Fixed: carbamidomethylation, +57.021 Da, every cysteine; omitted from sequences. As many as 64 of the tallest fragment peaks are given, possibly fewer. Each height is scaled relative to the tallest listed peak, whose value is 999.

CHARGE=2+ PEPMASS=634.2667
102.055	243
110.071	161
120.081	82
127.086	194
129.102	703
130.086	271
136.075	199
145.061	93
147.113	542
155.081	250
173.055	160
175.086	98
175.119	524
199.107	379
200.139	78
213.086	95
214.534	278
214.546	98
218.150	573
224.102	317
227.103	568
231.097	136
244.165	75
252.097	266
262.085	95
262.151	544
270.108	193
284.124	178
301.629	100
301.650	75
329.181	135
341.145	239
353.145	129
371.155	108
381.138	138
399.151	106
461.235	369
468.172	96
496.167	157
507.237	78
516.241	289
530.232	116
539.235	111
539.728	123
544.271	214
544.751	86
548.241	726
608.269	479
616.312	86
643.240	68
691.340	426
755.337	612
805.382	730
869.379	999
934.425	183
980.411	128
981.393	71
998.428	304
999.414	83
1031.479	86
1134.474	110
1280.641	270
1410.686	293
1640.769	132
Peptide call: DGPENFM(ox)NEAK [very strong]
Mods: oxidation on M7
Theoretical neutral mass: 1266.5187 Da
Precursor error: +0.1 ppm
Matched intensity: 74%
Backbone bonds with an ion: 8 of 10
Order taken from the database: D1-G2, N8-E9
Fragment annotation: immonium E 102.055; immonium F 120.081; int. GP-CO 127.086; y1-H2O 129.102; y1-NH3 130.086; a2 145.061; y1 147.113; int. GP 155.081; b2 173.055; int. PE-CO 199.107; y2-H2O 200.139; y2 218.150; int. PE 227.103; b3-H2O 252.097; int. M(ox)N 262.085; b3 270.108; int. GPE 284.124; y3-H2O 329.181; int. PEN 341.145; a4 371.155; b4-H2O 381.138; b4 399.151; y4 461.235; b5-NH3 496.167; y9-CH4SO^2 516.241; y9-H2O^2 539.235; y9-NH3^2 539.728; y5-CH4SO 544.271; y9^2 548.241; y5 608.269; b6-NH3 643.240; y6-CH4SO 691.340; y6 755.337; y7-CH4SO 805.382; y7 869.379; y8-CH4SO 934.425; y8-H2O 980.411; y8-NH3 981.393; y8 998.428; y9-CH4SO 1031.479

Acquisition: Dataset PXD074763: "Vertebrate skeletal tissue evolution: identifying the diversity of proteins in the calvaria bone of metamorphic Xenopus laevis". The sample was sourced from Xenopus laevis. Sample conditions: material: calvaria bone (frontoparietal); time: stage NF60 (metamorphic tadpole). enzyme=trypsin. The instrument in this experiment was Q Exactive HF-X. Where isotope peaks gave a fragment's charge, it was converted to its singly charged m/z.